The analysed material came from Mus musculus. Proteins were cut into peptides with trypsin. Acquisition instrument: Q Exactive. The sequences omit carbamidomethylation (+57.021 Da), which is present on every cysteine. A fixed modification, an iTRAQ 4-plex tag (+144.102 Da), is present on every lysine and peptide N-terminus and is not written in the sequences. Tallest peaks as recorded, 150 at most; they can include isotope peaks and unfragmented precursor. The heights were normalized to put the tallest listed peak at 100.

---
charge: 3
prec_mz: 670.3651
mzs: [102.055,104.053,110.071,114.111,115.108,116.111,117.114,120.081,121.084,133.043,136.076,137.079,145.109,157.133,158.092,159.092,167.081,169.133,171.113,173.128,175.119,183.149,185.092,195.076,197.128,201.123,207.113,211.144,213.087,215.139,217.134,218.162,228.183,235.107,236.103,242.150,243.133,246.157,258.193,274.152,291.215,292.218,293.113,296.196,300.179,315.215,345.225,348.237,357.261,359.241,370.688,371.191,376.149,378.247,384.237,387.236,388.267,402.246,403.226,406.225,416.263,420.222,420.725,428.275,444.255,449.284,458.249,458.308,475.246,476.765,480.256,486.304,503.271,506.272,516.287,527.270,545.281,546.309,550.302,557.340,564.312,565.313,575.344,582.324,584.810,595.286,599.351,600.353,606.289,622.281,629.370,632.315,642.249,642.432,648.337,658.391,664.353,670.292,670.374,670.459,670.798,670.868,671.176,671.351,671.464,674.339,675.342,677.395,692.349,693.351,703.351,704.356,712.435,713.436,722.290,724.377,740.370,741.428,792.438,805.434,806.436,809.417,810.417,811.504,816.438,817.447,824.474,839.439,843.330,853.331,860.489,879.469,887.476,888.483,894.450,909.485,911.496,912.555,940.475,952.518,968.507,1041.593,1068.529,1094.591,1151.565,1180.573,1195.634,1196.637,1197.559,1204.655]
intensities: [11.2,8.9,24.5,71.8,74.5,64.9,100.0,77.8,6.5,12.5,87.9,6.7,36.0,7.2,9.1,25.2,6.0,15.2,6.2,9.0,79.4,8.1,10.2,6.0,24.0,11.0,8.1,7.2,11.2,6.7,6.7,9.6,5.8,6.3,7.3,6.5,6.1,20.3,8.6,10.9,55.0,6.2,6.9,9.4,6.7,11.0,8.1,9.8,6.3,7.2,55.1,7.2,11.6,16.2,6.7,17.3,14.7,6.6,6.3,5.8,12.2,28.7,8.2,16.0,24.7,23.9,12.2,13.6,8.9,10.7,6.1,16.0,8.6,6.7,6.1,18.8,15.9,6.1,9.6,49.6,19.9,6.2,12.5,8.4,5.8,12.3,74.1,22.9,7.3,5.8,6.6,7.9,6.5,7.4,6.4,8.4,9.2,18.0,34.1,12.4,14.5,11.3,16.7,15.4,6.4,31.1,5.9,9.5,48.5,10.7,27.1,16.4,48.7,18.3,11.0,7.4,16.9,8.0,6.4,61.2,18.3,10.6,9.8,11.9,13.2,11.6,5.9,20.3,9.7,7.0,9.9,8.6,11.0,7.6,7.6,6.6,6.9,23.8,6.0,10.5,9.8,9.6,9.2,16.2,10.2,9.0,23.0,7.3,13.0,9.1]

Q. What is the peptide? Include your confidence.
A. QNASFLYETVLPVVER
Assignment confidence: 99%
Close rivals: none close

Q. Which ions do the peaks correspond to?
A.
immonium E	102.055
reporter ion	114.111
reporter ion	115.108
reporter ion	116.111
reporter ion	117.114
immonium F	120.081
immonium F+i	121.084
immonium Y	136.076
immonium Y+i	137.079
tag ion	145.109
y1-NH3	158.092
y1	175.119
int PVV	296.196
y5^2	300.179
y3	403.226
b3	458.249
b4-H2O	527.270
b4	545.281
y5-NH3	582.324
y5	599.351
y5+i	600.353
a5	664.353
b5-H2O	674.339
b5-H2O+i	675.342
b5	692.349
b5+i	693.351
y6	712.435
y6+i	713.436
b6	805.434
b6+i	806.436
y7	811.504
y8	912.555
y9	1041.593
b9-H2O	1180.573
y10	1204.655

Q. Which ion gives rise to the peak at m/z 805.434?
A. The annotation at m/z 805.434 is b6, which stands for the first 6 residues (QNASFL), charge 1+.

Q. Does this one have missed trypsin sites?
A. There are none.

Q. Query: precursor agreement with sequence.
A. Calc. m/z 670.3657, error -0.8 ppm.

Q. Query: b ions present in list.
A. b3, b4, b5 and b6.